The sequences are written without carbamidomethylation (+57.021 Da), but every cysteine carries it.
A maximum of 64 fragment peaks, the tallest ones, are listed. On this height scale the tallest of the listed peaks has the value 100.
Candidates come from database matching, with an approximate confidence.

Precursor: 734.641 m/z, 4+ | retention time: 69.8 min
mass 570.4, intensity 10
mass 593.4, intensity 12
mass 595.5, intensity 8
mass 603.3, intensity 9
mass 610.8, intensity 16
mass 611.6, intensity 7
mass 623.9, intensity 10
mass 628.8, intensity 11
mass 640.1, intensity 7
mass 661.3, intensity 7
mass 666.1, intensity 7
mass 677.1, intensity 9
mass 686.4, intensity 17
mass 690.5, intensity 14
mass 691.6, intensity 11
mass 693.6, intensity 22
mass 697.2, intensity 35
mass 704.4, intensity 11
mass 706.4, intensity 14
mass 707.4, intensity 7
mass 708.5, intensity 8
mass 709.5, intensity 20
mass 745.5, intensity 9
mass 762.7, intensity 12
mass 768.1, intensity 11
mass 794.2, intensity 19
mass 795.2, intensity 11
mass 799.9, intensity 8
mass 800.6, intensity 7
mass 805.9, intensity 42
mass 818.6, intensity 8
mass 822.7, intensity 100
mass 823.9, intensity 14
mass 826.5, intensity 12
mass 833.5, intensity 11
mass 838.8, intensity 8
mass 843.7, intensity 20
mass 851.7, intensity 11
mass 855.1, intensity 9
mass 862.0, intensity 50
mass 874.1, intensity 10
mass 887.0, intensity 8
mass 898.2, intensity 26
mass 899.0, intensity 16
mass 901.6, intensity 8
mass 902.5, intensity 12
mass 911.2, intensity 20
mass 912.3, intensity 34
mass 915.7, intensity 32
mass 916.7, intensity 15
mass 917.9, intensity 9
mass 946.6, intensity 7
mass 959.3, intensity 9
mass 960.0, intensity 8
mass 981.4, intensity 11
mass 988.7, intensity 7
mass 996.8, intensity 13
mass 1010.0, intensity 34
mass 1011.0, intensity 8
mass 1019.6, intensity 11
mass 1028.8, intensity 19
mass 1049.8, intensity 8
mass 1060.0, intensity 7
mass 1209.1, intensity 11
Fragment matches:
- y5, 593.4
- y6, 690.5
- y14^2+, 794.2
- y22^3+, 805.9
- y15^2+, 822.7
- y16^2+, 915.7
- y17^2+, 959.3
- y18^2+, 1010.0
Sequences that fit:
- DKYILQGVTSWGLGCARPNKPGVYVR via the M+1 peak, probability 0.50
- DKYILQGVTSWGLGCARPN[+0.9840]KPGVYVR, probability 0.25
- DKYILQ[+0.9840]GVTSWGLGCARPNKPGVYVR, probability 0.05

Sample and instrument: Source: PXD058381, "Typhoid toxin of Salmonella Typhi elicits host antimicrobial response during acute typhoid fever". Sample source (organism): Homo sapiens. Experimental condition: material: blood plasma, immunodepleted of 14 abundant proteins. Proteolytic enzyme: trypsin. These are CID spectra acquired on LTQ Orbitrap Elite. Fragment m/z values are accurate only to about 0.5.